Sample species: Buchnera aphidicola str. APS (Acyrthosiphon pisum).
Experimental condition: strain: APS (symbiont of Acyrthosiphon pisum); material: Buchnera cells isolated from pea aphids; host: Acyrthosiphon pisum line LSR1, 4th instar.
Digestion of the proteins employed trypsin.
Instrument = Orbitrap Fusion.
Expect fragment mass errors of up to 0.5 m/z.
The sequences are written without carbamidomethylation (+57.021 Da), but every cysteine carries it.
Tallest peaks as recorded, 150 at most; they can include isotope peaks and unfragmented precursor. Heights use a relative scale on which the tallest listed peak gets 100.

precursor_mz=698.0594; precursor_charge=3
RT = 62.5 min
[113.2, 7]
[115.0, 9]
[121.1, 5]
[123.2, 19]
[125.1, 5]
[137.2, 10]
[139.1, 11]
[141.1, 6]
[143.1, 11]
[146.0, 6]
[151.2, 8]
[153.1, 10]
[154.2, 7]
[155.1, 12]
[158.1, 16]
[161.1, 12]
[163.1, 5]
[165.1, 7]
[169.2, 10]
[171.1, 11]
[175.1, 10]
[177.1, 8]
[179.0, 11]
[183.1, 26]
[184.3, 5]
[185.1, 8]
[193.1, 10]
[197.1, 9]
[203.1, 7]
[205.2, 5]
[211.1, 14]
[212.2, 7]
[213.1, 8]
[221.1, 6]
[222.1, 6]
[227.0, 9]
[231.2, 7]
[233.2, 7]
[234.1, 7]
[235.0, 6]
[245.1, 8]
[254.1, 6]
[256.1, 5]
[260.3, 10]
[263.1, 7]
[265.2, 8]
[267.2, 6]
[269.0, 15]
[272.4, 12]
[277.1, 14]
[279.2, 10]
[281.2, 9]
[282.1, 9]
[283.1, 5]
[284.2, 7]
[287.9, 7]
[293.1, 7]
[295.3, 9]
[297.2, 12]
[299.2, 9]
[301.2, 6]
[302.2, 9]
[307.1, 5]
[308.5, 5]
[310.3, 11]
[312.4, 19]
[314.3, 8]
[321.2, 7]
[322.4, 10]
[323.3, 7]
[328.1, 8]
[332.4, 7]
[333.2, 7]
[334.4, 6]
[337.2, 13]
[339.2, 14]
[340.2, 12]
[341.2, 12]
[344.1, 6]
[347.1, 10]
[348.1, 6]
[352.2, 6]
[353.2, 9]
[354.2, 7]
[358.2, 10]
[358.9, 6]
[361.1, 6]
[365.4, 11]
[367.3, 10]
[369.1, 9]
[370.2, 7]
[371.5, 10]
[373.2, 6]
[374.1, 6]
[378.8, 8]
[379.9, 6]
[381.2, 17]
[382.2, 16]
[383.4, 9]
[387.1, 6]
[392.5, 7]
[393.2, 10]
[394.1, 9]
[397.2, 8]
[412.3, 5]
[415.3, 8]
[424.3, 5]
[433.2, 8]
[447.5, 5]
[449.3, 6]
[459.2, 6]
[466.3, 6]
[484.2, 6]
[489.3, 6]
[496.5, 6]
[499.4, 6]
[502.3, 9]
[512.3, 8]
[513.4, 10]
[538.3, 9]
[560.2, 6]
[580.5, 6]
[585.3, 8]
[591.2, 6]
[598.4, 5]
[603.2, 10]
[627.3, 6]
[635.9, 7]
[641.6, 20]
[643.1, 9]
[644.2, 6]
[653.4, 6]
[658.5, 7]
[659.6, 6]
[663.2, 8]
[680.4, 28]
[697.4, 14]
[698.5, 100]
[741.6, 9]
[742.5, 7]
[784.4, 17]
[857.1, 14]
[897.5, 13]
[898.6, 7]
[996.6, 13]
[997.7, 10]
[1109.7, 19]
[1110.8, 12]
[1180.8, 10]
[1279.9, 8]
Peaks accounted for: 143.1 is a2+, 171.1 is b2+, 175.1 is y1+, 381.2 is b4+, 449.3 is y7++, 538.3 is y4+, 598.4 is b12++, 653.4 is y5+, 741.6 is y13++, 784.4 is y6+, 897.5 is y7+, 898.6 is y7+ isotope, 996.6 is y8+, 997.7 is y8+ isotope, 1109.7 is y9+, 1110.8 is y9+ isotope, 1180.8 is y10+, 1279.9 is y11+
Putative peptide: AVPITEAMVAIVLMDHLLR
How sure: very high, 99%
Also possible: -
Modifications: none; Elemental formula: C94H162N24O25S2; Monoisotopic mass: 2091.1584 Da; Error: -1.0 ppm; Cleavages seen: 12 of 18; Protein: Chorismate synthase (aroC, P57198); Measured neutral mass: 2091.156 Da; Residues the ladder does not order: A1-V2, P3-I4, T5-E6, A7-M8, H16-L18